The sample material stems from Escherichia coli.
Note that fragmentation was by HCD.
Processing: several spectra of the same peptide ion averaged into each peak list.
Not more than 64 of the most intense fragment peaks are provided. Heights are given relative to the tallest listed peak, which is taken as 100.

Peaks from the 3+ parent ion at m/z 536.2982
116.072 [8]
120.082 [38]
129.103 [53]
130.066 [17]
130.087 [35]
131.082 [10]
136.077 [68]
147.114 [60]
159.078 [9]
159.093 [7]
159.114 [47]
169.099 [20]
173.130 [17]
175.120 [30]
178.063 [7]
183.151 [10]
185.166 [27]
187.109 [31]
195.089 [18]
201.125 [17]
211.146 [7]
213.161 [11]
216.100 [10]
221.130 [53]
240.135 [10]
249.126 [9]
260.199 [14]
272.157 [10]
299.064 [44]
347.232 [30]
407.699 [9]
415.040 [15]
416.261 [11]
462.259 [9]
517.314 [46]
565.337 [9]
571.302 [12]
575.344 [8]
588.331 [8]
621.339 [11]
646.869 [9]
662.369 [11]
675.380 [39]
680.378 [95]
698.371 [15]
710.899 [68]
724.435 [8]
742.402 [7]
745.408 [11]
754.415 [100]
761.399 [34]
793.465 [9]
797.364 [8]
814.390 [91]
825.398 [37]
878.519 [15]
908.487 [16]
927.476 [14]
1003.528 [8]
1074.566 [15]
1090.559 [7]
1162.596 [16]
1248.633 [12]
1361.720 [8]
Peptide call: VSAGYGDRIILDSIK (firm, 99%)
Chemical formula: C71H119N19O23 | Protein: Probable ATP-binding protein YheS (yheS, P63389) | Residues: 318-332 | Organism: Escherichia coli
Peaks accounted for: 129.10 is y1-H2O; 130.09 is y1-NH3; 136.08 is imm Y; 147.11 is y1; 159.11 is a2; 169.10 is b2-H2O; 187.11 is b2; 216.10 is internal SAG; 240.14 is b3-H2O; 260.20 is y2; 347.23 is y3; 462.26 is y4; 565.34 is y10^2+; 575.34 is y5; 646.87 is y11^2+; 675.38 is y12^2+; 710.90 is y13^2+; 745.41 is y14-H2O^2+; 754.42 is y14^2+